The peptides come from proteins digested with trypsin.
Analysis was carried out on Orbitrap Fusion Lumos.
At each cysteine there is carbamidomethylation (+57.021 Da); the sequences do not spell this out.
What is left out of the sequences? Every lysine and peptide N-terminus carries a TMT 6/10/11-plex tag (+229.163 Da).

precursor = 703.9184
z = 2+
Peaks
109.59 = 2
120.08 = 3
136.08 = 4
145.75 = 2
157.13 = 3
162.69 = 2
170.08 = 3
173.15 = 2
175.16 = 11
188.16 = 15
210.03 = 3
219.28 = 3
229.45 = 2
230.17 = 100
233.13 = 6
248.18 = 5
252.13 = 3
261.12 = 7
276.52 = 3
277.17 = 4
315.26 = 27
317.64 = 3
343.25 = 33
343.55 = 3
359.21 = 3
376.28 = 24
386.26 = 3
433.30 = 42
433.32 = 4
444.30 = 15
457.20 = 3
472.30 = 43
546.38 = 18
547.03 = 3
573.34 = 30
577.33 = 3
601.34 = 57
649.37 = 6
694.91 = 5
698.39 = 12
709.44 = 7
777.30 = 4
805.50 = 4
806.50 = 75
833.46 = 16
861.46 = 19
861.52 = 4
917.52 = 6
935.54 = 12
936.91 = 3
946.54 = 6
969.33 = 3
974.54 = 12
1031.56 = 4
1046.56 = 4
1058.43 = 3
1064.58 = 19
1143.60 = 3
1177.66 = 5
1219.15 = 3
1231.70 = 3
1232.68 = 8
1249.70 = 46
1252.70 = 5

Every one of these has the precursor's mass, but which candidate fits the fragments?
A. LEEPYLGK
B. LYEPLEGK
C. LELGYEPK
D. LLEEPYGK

Candidate A. Count the b and y ions that match: 14 for A, 6 for B, 6 for C and 6 for D.

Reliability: 99%
Peaks accounted for: 136.08 [Y immonium]; 230.17 [cleaved tag]; 233.13 [PY-CO internal]; 261.12 [PY internal]; 315.26 [a1]; 343.25 [b1]; 376.28 [y1]; 433.30 [y2]; 444.30 [a2]; 472.30 [b2]; 546.38 [y3]; 573.34 [a3]; 601.34 [b3]; 694.91 [precursor-H2O 2+]; 698.39 [b4]; 709.44 [y4]; 806.50 [y5]; 833.46 [a5]; 861.46 [b5]; 917.52 [y6-H2O]; 935.54 [y6]; 946.54 [a6]; 974.54 [b6]; 1031.56 [b7]; 1064.58 [y7]